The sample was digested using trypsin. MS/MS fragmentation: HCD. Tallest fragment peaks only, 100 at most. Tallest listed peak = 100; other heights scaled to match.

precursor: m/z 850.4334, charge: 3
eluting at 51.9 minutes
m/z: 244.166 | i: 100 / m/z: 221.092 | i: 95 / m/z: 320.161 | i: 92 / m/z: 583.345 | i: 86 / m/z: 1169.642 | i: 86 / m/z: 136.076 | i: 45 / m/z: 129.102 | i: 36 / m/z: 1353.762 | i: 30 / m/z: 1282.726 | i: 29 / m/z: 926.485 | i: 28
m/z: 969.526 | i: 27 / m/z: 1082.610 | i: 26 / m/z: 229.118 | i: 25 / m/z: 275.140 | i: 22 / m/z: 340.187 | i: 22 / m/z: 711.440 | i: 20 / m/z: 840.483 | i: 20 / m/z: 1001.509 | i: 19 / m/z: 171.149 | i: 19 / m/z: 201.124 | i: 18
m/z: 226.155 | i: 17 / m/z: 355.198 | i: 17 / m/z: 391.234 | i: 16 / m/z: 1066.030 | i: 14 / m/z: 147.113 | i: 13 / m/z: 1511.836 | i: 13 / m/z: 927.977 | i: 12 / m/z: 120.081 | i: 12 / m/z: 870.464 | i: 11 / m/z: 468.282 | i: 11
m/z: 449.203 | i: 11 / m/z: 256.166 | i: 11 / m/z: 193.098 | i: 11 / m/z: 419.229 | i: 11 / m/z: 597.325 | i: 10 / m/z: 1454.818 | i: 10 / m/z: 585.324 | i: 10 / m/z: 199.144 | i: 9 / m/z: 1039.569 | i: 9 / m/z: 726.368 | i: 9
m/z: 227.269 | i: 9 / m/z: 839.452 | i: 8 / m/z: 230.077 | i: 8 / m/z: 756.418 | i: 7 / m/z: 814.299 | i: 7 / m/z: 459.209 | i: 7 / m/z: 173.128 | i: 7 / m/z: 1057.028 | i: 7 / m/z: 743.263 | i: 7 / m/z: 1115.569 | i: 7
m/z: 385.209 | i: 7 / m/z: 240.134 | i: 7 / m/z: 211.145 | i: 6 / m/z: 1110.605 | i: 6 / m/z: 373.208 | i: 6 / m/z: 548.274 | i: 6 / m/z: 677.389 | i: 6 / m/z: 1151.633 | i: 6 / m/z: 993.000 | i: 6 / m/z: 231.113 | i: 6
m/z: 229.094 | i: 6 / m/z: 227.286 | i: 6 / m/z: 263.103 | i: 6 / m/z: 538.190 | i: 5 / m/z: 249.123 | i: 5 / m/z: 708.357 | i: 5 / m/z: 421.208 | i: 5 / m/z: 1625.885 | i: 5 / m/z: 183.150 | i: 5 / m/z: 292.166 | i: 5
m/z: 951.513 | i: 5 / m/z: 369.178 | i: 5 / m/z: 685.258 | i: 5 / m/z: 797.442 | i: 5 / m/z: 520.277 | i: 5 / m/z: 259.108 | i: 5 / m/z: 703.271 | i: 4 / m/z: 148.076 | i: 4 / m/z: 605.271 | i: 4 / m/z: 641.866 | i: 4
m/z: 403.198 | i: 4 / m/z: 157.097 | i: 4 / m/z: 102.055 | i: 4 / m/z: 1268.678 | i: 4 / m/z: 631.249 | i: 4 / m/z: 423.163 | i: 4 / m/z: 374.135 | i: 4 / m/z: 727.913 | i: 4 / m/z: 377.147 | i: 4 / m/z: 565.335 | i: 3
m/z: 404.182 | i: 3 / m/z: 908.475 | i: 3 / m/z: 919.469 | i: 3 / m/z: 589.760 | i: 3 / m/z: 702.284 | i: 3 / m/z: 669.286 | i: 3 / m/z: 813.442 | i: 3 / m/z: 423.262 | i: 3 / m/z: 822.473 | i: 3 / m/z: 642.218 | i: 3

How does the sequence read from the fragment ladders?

The uncharged mass of the precursor at m/z 850.4334 (3+) is 2548.278 Da.

y series from the C-terminal end, starting value H2O + H+ (19.018):
y1 147.113: +128.095 = K
y2 244.166: +97.053 = P
y3 373.208: +129.042 = E
y5 583.345: +210.137 = perhaps L/I + P (order unknown)
y6 711.440: +128.095 = K
y7 840.483: +129.043 = E
y8 969.526: +129.043 = E
y9 1082.610: +113.084 = L/I
y10 1169.642: +87.032 = S
y11 1282.726: +113.084 = L/I
y12 1353.762: +71.036 = A
y13 1454.818: +101.056 = T
y14 1511.836: +57.018 = G
y15 1625.885: +114.049 = N
Going from the last y ion to the whole peptide (MH+): 923.40 = a gap (residues unknown)

From the N-terminus, the b series, with one proton (1.007) as its origin:
b2 221.092: +220.085 = perhaps G + Y (order unknown)
b3 320.161: +99.069 = V
b4 419.229: +99.068 = V
b5 548.274: +129.045 = E

Across the two ladders, b 548.274 to the complement of y 1625.885: 376.13 = a gap (residues unknown)

Putting the steps together: (220.085 Da)VVE(376.13 Da)NGTALSLEEK(210.137 Da)EPK. This is not a full sequence. L = Leu or Ile.

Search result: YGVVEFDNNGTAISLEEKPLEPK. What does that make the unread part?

220.085: YG, 220.085 by calculation
376.13: FDN, 376.138 by calculation
210.137: PL, 210.137 by calculation
Total: 2548.270 Da calculated, 2548.278 Da from the precursor.

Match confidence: 99%
Annotation: 147.113 [y1+]; 244.166 [y2+]; 373.208 [y3+]; 583.345 [y5+]; 711.440 [y6+]; 840.483 [y7+]; 969.526 [y8+]; 1082.610 [y9+]; 1169.642 [y10+]; 585.324 [y10++]; 1282.726 [y11+]; 641.866 [y11++]; 1353.762 [y12+]; 677.389 [y12++]; 1454.818 [y13+]; 727.913 [y13++]; 1511.836 [y14+]; 756.418 [y14++]; 1625.885 [y15+]; 813.442 [y15++]; 870.464 [y16++]; 927.977 [y17++]; 1001.509 [y18++]; 1066.030 [y19++]; 1115.569 [y20++]; 221.092 [b2+]; 320.161 [b3+]; 419.229 [b4+]; 548.274 [b5+]; 129.102 [y1-H2O+]; 226.155 [y2-H2O+]; 355.198 [y3-H2O+]; 468.282 [y4-H2O+]; 565.335 [y5-H2O+]; 822.473 [y7-H2O+]; 951.513 [y8-H2O+]; 1151.633 [y10-H2O+]; 919.469 [y17-NH3++]; 993.000 [y18-NH3++]; 1057.028 [y19-H2O++]; 193.098 [a2+]; 292.166 [a3+]; 391.234 [a4+]; 520.277 [a5+]; 157.097 [internal-GV]; 171.149 [internal-VV-CO]; 173.128 [internal-IS-CO]; 183.150 [internal-PL-CO]; 199.144 [internal-VV]; 201.124 [internal-IS]; 211.145 [internal-PL]; 229.094 [internal-NN]; 229.118 [internal-VE]; 230.077 [internal-DN]; 256.166 [internal-GVV]; 263.103 [internal-FD]; 340.187 [internal-PLE]; 377.147 [internal-FDN]; 385.209 [internal-GVVE]; 459.209 [internal-SLEE]; 102.055 [E immonium]; 120.081 [F immonium]; 136.076 [Y immonium]